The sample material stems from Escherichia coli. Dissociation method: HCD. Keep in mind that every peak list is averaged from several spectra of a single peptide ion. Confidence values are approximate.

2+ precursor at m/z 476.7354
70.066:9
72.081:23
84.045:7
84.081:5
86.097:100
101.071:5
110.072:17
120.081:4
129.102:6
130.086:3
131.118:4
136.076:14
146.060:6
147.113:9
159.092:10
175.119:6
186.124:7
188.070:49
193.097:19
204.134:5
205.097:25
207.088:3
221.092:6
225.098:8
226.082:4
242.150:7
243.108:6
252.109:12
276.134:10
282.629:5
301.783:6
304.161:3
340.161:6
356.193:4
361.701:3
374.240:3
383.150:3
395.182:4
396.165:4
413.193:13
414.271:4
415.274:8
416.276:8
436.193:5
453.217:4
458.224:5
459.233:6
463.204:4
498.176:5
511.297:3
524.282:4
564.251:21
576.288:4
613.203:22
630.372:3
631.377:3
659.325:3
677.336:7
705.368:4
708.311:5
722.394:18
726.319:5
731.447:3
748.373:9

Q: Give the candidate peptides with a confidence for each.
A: HSPNQLAW (secure)

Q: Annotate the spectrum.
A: 205.10: y1; 276.13: y2; 225.10: b2; 436.19: b4; 564.25: b5; 282.63: b5 2+; 677.34: b6; 748.37: b7; 207.09: b2-H2O; 659.33: b6-H2O; 340.16: PNQ internal; 356.19: NQL internal; 524.28: PNQLA internal; 70.07: Imm-P; 84.05: Imm-Q-NH3; 86.10: Imm-L/I; 101.07: Imm-Q; 110.07: Imm-H; 159.09: Imm-W